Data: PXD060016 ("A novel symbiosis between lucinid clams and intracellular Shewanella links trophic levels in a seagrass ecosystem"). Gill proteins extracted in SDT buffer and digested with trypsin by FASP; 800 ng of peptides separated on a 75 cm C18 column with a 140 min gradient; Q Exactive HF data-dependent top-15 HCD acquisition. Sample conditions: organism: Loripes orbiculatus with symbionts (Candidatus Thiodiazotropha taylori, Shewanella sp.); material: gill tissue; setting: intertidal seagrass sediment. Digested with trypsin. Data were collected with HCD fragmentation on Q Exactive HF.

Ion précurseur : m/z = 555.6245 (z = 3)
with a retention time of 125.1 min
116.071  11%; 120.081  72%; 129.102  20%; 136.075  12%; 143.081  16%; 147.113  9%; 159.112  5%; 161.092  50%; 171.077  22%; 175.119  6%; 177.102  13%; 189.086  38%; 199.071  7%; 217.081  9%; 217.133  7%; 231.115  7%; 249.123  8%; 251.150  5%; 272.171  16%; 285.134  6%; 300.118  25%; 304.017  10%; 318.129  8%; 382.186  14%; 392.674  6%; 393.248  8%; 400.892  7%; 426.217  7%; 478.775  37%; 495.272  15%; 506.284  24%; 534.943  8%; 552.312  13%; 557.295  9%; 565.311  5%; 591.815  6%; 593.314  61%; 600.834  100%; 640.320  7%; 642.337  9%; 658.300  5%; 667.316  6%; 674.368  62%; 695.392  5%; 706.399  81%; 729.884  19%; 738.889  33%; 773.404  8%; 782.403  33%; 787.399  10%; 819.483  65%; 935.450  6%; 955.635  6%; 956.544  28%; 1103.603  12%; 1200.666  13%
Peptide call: TSEFPFHLISPHPR, almost certain
Mods: none
Formula: C78H113N21O20
Calculated mass: 1663.8471 Da
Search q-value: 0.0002
From protein: Molybdopterin-dependent oxidoreductase (JAZ07_09075, A0A9E4P588)
Precursor neutral mass: 1663.852 Da
Order taken from the database: P11-H12
Ions assigned: 175.119 is y1 +R; 272.171 is y2 +P; 506.284 is y4 +PH; 593.314 is y5 +S; 706.399 is y6 +I; 819.483 is y7 +L; 956.544 is y8 +H; 478.775 is y8^2; 1103.603 is y9 +F; 552.312 is y9^2; 1200.666 is y10 +P; 600.834 is y10^2; 674.368 is y11^2 +F; 738.889 is y12^2 +E; 782.403 is y13^2 +S; 189.086 is b2 +TS; 318.129 is b3 +E; 729.884 is y12-H2O^2; 773.404 is y13-H2O^2; 171.077 is b2-H2O; 300.118 is b3-H2O; 161.092 is a2; 199.071 is internal SE-H2O; 217.081 is internal SE; 251.150 is internal HL; 285.134 is internal FH; 382.186 is internal PFH; 495.272 is internal PFHL; 120.081 is immonium F